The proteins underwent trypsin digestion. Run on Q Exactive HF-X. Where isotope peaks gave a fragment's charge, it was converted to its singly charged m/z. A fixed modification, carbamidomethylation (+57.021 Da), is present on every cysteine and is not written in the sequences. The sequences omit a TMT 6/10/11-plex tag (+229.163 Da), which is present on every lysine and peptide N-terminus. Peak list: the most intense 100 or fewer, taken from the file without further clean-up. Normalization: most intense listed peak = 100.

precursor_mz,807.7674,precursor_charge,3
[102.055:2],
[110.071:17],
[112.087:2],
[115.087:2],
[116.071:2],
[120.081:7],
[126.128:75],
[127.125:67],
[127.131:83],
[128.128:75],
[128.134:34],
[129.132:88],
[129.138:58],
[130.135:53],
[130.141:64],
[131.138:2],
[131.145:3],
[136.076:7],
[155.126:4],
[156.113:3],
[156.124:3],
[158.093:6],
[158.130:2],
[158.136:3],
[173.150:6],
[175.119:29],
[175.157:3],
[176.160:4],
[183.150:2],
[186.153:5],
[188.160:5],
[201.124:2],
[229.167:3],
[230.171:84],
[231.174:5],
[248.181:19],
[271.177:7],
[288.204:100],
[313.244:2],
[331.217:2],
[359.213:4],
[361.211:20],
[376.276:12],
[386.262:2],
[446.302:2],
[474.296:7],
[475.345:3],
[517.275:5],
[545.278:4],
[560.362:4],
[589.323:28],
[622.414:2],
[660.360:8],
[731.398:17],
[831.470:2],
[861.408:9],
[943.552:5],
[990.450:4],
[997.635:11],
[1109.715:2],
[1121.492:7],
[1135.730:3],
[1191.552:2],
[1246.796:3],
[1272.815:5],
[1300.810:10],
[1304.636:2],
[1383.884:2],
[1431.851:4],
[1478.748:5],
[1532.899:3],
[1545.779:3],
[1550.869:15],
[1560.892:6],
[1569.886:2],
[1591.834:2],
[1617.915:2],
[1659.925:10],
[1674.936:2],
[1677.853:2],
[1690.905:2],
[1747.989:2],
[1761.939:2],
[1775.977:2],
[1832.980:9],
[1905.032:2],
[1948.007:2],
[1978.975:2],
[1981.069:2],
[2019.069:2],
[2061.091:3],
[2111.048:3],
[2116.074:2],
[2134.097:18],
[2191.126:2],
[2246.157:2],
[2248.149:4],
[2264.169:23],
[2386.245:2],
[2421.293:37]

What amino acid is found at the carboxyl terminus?
Arginine (R)

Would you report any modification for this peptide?
No, there is none to report.

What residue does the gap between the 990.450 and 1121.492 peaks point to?
Spacing 131.042 -> methionine (M), residue mass 131.040.

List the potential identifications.
MLDAAVIKMEGGTENDLR (0.99)

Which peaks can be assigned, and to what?
imm E 102.055
imm R-NH3 112.087
tag reporter 126.128
tag reporter 127.125
tag reporter 127.131
tag reporter 128.128
tag reporter 128.134
tag reporter 129.132
tag reporter 129.138
tag reporter 130.135
tag reporter 130.141
tag reporter 131.138
tag reporter 131.145
y_1-NH3 158.093
y_1 175.119
whole tag 230.171
whole tag 13C 231.174
y_2-NH3 271.177
y_2 288.204
b_1 361.211
a_2 446.302
b_2 474.296
y_4 517.275
b_3 589.323
b_4 660.360
b_5 731.398
y_8 861.408
b_7 943.552
y_9 990.450
y_10 1121.492
a_8 1272.815
b_8 1300.810
b_9 1431.851
y_11 1478.748
a_10 1532.899
b_10 1560.892
y_12 1591.834
b_11 1617.915
b_12 1674.936
y_13 1690.905
a_13 1747.989
y_14 1761.939
b_13 1775.977
y_15 1832.980
b_14 1905.032
y_16 1948.007
b_15 2019.069
y_17 2061.091
b_16-H2O 2116.074
b_16 2134.097
precursor 2421.293

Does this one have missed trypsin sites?
Number missed: 1, directly after K8.

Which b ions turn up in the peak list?
b1, b2, b3, b4, b5, b7, b8, b9, b10, b11, b12, b13, b14, b15 and b16.

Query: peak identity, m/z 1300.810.
m/z 1300.810: b_8, the first 8 residues (MLDAAVIK), charge 1+.